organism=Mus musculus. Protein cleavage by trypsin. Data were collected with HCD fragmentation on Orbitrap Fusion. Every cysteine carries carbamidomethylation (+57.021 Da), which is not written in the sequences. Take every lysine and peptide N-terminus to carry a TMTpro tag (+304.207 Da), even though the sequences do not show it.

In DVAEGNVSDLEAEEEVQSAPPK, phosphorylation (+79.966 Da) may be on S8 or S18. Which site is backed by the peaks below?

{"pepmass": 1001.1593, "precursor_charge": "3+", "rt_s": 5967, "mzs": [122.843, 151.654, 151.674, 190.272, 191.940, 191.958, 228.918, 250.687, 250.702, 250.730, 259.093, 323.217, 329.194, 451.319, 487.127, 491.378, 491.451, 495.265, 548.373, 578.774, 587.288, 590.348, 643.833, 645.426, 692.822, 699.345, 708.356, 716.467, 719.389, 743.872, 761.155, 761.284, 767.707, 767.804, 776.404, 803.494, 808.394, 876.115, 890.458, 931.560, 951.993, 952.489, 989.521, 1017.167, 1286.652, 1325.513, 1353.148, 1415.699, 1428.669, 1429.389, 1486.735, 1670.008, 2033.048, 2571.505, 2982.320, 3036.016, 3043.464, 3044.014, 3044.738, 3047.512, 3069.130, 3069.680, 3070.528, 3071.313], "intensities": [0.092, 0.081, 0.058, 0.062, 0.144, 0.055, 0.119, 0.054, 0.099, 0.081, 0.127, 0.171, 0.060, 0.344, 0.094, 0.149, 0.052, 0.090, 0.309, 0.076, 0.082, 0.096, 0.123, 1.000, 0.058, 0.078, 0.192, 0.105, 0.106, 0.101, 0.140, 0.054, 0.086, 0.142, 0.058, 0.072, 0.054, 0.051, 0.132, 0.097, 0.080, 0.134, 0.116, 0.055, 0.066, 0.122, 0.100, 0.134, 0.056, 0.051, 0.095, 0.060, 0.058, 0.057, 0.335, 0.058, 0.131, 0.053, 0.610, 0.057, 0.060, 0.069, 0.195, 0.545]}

Localized to S8: DVAEGNVS[+79.9663]DLEAEEEVQSAPPK. Looking at y5 at 803.494 and y6 at 931.560, the match is with S8, not with S18.

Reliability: secure
Fragment annotation:
451.319	y1
548.373	y2
645.426	y3
323.217	y3^2+
716.467	y4
803.494	y5
931.560	y6
590.348	b3
719.389	b4
776.404	b5
890.458	b6
989.521	b7
1286.652	b10-H3PO4
1415.699	b11-H3PO4
1486.735	b12-H3PO4